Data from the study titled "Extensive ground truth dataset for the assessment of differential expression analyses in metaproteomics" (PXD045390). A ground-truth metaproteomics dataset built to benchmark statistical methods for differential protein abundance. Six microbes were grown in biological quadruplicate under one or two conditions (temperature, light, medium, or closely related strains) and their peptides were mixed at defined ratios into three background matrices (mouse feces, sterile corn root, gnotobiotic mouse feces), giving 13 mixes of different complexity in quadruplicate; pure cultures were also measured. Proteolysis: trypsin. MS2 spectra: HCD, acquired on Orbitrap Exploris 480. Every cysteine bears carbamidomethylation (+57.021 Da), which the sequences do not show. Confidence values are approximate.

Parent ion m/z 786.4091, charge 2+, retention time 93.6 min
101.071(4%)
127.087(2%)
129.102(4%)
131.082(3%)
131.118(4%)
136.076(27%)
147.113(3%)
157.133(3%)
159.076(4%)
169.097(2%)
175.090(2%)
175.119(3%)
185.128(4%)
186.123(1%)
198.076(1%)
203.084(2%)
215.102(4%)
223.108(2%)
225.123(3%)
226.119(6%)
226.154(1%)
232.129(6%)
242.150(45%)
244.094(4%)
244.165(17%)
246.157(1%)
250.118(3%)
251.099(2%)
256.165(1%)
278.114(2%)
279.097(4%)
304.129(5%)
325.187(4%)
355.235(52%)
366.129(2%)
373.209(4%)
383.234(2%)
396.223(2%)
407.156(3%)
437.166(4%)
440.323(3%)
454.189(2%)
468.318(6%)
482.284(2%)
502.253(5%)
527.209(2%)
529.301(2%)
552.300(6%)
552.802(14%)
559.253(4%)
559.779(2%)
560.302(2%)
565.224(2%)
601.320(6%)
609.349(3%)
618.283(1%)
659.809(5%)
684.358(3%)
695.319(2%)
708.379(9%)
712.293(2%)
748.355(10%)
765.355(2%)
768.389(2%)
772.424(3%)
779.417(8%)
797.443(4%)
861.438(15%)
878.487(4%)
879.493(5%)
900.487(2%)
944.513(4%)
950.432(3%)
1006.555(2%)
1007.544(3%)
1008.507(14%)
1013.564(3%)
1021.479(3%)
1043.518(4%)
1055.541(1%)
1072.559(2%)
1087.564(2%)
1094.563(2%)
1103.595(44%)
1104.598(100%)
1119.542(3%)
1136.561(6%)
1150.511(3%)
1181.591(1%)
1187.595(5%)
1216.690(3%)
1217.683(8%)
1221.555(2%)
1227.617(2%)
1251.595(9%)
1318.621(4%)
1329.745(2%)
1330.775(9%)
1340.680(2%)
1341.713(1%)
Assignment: AMENLLQKDPSINV (60%)
Precursor neutral mass: 1570.804 Da
Assigned peaks: immonium Q (101.071); a2+ (175.090); b2+ (203.084); y2-NH3+ (215.102); y2+ (232.129); a3+ (304.129); y5+ (529.301); b5+ (559.253); y7+ (772.424); y8+ (900.487); y9+ (1013.564); b9+ (1043.518); b11+ (1227.617); b12+ (1340.680)